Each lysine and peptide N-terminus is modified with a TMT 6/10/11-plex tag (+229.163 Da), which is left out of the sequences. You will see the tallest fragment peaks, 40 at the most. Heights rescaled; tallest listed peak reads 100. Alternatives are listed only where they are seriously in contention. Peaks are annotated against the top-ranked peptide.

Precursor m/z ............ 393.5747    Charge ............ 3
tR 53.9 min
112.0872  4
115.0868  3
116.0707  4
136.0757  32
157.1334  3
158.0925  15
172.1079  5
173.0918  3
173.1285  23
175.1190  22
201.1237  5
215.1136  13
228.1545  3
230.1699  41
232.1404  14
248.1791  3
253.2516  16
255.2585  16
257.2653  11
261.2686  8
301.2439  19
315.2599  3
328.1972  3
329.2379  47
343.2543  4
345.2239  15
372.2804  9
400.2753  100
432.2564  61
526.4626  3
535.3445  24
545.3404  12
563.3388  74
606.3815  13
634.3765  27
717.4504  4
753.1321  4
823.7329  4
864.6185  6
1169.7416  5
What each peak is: 175.12 y1 +R, 232.14 y2 +G, 345.22 y3 +L, 432.26 y4 +S, 545.34 y5 +L, 329.24 b1 +V, 400.28 b2 +A, 563.34 b3 +Y, 634.38 b4 +A, 158.09 y1-17, 215.11 y2-17, 328.20 y3-17, 301.24 a1, 372.28 a2, 535.34 a3, 606.38 a4, 173.13 internal-LS-28, 201.12 internal-LS, 112.09 immonium R-17, 136.08 immonium Y, 230.17 tag ion
Potential peptides:
#1 VAYALSLGR: very high
PTMs: only the fixed ones
Elemental formula: C51[13C]4H92N13[15N]O14
Precursor mass error: +0.1 ppm
Share of listed intensity explained: 84%

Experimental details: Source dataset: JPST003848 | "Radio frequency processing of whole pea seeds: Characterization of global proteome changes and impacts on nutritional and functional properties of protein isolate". The sample was sourced from Lathyrus oleraceus subsp. oleraceus. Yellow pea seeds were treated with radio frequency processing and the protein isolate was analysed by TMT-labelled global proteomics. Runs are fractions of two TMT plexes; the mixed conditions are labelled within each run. Sample conditions: material: seed protein isolate. The proteins were cleaved with trypsin. MS/MS acquired on Q Exactive.